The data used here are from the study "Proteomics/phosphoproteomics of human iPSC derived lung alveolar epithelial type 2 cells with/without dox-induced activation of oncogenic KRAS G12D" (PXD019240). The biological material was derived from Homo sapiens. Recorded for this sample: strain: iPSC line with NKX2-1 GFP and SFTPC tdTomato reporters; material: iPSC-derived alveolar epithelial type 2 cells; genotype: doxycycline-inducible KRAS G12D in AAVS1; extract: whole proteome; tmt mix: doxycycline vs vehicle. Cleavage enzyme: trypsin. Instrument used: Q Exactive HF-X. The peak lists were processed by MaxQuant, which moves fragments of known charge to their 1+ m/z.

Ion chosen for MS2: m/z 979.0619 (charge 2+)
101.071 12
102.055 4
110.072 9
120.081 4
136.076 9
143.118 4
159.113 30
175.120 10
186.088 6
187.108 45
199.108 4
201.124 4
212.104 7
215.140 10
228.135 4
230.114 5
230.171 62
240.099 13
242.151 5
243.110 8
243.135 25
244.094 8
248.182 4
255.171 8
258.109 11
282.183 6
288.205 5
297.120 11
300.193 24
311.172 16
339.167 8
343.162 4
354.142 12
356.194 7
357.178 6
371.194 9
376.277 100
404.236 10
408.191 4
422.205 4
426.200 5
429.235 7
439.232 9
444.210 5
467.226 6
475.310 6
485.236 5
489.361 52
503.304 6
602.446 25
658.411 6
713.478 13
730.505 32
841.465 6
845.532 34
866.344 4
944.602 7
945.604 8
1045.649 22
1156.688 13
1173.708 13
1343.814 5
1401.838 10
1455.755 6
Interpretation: SVIEQGGIQTVDQLIK[+229.1629] (99%)
Error: -0.1 ppm
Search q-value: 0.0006
Protein: Programmed cell death 6-interacting protein (PDCD6IP, Q8WUM4)
Location: 423-438
Fragment matches: 101.071 (immonium Q); 102.055 (immonium E); 159.113 (a(2)); 186.088 (internal QG); 187.108 (b(2)); 201.124 (internal TV); 212.104 (internal QT-18); 215.140 (internal IE-28); 228.135 (internal GGI); 230.114 (internal QT); 230.171 (cleaved tag); 240.099 (internal EQ-18); 242.151 (internal IQ); 243.110 (internal QGG); 243.135 (internal IE); 244.094 (internal DQ); 258.109 (internal EQ); 282.183 (b(3)-18); 300.193 (b(3)); 343.162 (internal VDQ); 356.194 (internal QGGI); 357.178 (internal DQL); 371.194 (internal IEQ); 376.277 (y(1)); 429.235 (b(4)); 444.210 (internal QTVD); 489.361 (y(2)); 602.446 (y(3)); 713.478 (y(4)-17); 730.505 (y(4)); 845.532 (y(5)); 944.602 (y(6)); 945.604 (y(6)+i); 1045.649 (y(7)); 1156.688 (y(8)-17); 1173.708 (y(8)); 1343.814 (y(10))